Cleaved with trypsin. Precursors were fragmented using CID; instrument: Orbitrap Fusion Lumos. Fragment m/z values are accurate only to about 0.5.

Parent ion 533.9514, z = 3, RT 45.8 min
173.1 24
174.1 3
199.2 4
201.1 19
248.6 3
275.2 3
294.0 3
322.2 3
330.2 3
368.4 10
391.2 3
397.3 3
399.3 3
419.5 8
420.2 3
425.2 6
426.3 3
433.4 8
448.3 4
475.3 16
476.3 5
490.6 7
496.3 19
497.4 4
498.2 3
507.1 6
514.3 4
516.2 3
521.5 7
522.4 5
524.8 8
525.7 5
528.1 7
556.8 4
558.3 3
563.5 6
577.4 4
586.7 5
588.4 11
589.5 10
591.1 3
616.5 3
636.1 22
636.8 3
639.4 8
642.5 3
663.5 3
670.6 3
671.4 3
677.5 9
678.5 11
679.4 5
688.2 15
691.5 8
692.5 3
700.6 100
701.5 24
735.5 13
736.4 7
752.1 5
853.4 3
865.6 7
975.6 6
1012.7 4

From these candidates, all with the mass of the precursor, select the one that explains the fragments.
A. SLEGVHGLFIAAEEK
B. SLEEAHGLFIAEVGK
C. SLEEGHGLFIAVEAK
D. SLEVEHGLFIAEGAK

D: SLEVEHGLFIAEGAK. Matched b and y ions: 7 for A, 6 for B, 8 for C and 21 for D.

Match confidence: 0.99
Assignments:
275.2	y3
475.3	y5
588.4	y6
735.5	y7
368.4	y7++
636.1	y12++
700.6	y13++
201.1	b2
330.2	b3
558.3	b5
865.6	b8
433.4	b8++
1012.7	b9
563.5	b10++
663.5	b12++
173.1	a2
476.3	y5 13C
736.4	y7 13C